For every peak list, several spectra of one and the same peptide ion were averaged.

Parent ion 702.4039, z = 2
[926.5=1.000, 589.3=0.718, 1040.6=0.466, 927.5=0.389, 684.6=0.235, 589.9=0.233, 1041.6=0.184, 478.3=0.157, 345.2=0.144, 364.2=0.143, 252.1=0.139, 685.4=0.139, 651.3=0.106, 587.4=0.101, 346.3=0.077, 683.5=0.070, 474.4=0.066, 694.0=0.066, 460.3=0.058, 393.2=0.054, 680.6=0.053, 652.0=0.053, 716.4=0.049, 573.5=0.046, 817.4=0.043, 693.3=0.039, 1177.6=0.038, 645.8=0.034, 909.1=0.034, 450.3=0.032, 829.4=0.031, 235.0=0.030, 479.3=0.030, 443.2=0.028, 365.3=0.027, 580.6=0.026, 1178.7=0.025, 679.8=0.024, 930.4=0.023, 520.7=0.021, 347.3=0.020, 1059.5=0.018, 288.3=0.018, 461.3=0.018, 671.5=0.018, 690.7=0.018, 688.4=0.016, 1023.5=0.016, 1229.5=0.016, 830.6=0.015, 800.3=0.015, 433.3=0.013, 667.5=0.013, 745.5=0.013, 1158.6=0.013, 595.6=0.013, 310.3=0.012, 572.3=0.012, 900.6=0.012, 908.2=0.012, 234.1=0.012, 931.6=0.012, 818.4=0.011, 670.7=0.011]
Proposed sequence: LLHNPLEIEVAR
Reliability: 0.99
PTMs: none; Formula: C63H106N18O18; Calculated mass: 1402.7932 Da; Explained intensity: 65%; Bond coverage: 9 of 11; Source protein: ATP-dependent RNA helicase RhlE (rhlE, P25888)
Fragment ions: y3 = 345.2; b3 = 364.2; b3 isotope = 365.3; a4 = 450.3; b4-H2O = 460.3; y4 = 474.4; b4 = 478.3; b4 isotope = 479.3; y9^2 = 520.7; y5 = 587.4; y10^2 = 589.3; y11^2 = 645.8; b6 = 688.4; y6 = 716.4; b7 = 817.4; b7 isotope = 818.4; y7 = 829.4; y7 isotope = 830.6; y8 = 926.5; y8 isotope = 927.5; b8 = 930.4; b8 isotope = 931.6; y9 = 1040.6; y10 = 1177.6; y10 isotope = 1178.7

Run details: The sample was prepared from Escherichia coli. Which fragmentation method? CID. Expect fragment mass errors of up to 0.5 m/z.